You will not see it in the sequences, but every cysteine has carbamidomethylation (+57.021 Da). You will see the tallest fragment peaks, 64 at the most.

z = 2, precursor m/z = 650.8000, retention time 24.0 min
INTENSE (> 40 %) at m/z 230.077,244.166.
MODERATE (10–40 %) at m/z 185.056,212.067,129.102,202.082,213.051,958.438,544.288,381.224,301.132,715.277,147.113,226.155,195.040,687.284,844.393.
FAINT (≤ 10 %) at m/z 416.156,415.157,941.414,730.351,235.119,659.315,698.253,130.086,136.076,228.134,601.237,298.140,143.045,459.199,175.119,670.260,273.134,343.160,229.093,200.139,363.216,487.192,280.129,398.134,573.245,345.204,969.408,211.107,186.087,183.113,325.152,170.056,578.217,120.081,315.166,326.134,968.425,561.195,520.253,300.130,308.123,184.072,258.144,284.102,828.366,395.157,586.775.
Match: DNINNADYHPK, firm, 99%
Formula: C55H81N17O20; Share of listed intensity explained: 72%; Bond coverage: 9 of 10; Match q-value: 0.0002; From protein: Conserved domain protein (TDE_2566, Q73JZ9); Protein positions: 366-376; Order not fixed by the main ion series: D1-N2
Assigned peaks: 147.113 is y1, 244.166 is y2, 381.224 is y3, 544.288 is y4, 659.315 is y5, 730.351 is y6, 844.393 is y7, 958.438 is y8, 230.077 is b2, 343.160 is b3, 129.102 is y1-H2O, 130.086 is y1-NH3, 226.155 is y2-H2O, 363.216 is y3-H2O, 941.414 is y8-NH3, 212.067 is b2-H2O, 213.051 is b2-NH3, 325.152 is b3-H2O, 326.134 is b3-NH3, 202.082 is a2, 315.166 is a3, 186.087 is internal NA, 200.139 is internal NI-CO, 228.134 is internal NI, 229.093 is internal NN, 235.119 is internal HP, 273.134 is internal YH-CO, 300.130 is internal NNA, 301.132 is internal YH, 415.157 is internal NNAD, 416.156 is internal DYH, 487.192 is internal ADYH, 136.076 is Y immonium

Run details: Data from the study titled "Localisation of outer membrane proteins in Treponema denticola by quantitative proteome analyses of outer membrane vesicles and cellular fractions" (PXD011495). Sampled organism(s): Treponema denticola ATCC 35405. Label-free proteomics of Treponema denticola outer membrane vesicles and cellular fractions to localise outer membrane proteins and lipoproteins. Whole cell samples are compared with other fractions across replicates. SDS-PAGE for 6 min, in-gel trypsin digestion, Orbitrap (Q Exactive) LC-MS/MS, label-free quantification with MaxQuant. The sample: strain: ATCC 35405. The digest was prepared with trypsin. Recorded on Q Exactive.